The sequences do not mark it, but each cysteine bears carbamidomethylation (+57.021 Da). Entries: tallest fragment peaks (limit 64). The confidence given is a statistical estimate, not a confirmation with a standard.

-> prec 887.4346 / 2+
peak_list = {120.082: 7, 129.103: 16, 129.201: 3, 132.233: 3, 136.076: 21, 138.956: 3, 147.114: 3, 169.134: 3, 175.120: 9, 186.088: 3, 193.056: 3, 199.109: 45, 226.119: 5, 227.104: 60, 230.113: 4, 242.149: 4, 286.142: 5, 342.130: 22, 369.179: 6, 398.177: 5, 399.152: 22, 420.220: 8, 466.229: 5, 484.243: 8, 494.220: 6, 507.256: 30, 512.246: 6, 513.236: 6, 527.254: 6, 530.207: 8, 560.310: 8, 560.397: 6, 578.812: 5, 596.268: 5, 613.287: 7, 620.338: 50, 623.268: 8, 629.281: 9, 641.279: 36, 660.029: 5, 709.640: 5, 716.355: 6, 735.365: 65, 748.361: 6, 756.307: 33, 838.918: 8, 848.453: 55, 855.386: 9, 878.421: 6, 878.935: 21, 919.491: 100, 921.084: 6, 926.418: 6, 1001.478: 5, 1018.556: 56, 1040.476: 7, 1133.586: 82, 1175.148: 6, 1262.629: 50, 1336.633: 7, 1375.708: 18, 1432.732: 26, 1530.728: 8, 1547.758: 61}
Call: PEN(+0.98)GLEDVAIDLSSSAR
Probability: 99%
Modifications: deamidation on N3
Formula: C73H120N20O31
Monoisotopic mass: 1772.8428 Da
Share of listed intensity explained: 79%
Cleavages seen: 13 of 16
Protein: Visual system homeobox 1 (VSX1, Q9NZR4)
Taxon: Homo sapiens
Fragment matches:
175.120 → y1
199.109 → a2
227.104 → b2
286.142 → internal N(+0.98)GL
342.130 → b3
399.152 → b4
420.220 → y4
494.220 → b5-H2O
507.256 → y5
613.287 → a6
620.338 → y6
623.268 → b6-H2O
641.279 → b6
735.365 → y7
756.307 → b7
848.453 → y8
855.386 → b8
878.421 → parent-H2O++
919.491 → y9
926.418 → b9
1018.556 → y10
1133.586 → y11
1262.629 → y12
1336.633 → b13-H2O
1375.708 → y13
1432.732 → y14
1530.728 → y15-NH3
1547.758 → y15

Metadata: Material from Homo sapiens was analysed. Fragmentation mode: HCD.